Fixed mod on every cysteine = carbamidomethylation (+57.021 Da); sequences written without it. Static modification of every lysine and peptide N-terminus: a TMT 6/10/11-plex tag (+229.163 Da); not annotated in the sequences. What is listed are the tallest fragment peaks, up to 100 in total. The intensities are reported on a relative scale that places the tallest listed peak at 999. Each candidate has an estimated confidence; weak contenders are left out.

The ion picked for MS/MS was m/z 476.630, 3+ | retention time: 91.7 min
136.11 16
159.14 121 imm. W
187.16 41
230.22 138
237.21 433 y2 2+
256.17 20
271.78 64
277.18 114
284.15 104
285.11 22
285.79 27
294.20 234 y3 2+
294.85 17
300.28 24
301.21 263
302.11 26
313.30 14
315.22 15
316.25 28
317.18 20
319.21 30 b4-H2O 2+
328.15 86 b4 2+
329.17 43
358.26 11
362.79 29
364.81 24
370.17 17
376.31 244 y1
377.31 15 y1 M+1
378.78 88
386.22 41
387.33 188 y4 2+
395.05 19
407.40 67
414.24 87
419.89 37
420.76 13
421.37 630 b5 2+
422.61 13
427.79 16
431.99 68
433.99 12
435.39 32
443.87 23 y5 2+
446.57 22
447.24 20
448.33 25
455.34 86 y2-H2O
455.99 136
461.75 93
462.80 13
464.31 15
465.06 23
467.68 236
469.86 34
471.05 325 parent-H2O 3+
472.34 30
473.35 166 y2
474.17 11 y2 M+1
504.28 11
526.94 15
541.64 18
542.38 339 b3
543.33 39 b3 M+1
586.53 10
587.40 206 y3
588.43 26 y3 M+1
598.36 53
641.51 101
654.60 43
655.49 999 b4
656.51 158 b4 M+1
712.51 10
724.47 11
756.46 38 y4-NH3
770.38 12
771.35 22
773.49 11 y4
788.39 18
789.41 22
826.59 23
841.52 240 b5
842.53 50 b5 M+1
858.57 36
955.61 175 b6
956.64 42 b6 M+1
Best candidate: QLALWNPK (prob. 90%); RSPGGSALPK (prob. 5%)
Modified residues: only the fixed ones
Molecular formula: C62[13C]8H112N14[15N]2O15
Calculated mass: 1426.8702 Da
Share of listed intensity explained: 65%
Backbone bonds with an ion: 5 of 7
Stretches of unproven order: Q1-A3

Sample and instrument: Organism: Homo sapiens. The sample: fraction: 5. The protease used was trypsin. Spectra were acquired by CID fragmentation; the instrument was Orbitrap Fusion Lumos. Fragment masses are of low resolution, good to about 0.5 m/z.